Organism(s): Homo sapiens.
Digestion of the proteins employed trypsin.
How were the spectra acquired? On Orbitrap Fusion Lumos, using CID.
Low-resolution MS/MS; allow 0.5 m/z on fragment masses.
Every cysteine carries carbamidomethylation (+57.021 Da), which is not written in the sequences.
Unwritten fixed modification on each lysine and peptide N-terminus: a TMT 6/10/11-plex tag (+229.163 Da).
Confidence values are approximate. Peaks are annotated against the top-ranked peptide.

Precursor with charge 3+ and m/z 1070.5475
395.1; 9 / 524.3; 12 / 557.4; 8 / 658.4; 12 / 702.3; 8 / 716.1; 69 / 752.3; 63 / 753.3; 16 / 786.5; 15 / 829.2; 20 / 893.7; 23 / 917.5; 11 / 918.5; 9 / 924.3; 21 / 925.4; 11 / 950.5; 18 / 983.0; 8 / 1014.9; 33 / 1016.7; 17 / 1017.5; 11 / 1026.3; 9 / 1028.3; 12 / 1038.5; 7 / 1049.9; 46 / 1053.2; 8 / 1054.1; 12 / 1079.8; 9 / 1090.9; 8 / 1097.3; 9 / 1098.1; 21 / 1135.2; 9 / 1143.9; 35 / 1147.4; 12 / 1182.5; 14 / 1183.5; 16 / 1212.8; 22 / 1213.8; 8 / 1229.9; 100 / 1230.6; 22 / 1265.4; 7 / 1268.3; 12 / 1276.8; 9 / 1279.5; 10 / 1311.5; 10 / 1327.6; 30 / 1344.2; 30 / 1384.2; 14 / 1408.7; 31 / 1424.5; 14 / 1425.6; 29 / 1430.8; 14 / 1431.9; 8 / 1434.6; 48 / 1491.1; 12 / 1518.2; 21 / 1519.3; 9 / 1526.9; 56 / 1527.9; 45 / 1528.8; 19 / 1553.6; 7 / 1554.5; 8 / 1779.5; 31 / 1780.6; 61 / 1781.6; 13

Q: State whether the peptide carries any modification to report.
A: No, there is none to report.

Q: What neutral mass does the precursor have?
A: 3208.621 Da, from (m/z − 1.00728) × 3.

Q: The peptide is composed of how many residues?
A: A total of 24 residues.

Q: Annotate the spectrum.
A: 395.1 (y3) | 524.3 (y4) | 752.3 (y6) | 924.3 (y8) | 1182.5 (y10) | 1311.5 (y11) | 1424.5 (y12) | 1553.6 (y13) | 1779.5 (y15) | 1147.4 (y18^2) | 1212.8 (y19^2) | 1276.8 (y20^2) | 1327.6 (y21^2) | 1434.6 (y23^2) | 557.4 (b3) | 658.4 (b4) | 786.5 (b5) | 917.5 (b6) | 1016.7 (b7) | 1430.8 (b9) | 716.1 (b9^2) | 829.2 (b11^2) | 893.7 (b12^2) | 1014.9 (b14^2) | 1143.9 (b16^2) | 1229.9 (b18^2) | 1279.5 (b19^2) | 1344.2 (b20^2) | 1408.7 (b21^2) | 1518.2 (b23^2) | 950.5 (b13^2 or y23-18^3) | 753.3 (y6 M+1) | 925.4 (y8 M+1) | 1017.5 (b7 M+1) | 1431.9 (b9 M+1)

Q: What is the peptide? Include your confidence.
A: LTLTQMVGKPEELEEEGDVEEGYR [confident]

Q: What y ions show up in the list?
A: y3, y4, y6, y8, y10, y11, y12, y13, y15, y18, y19, y20, y21 and y23.

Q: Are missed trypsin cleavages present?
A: No site was missed.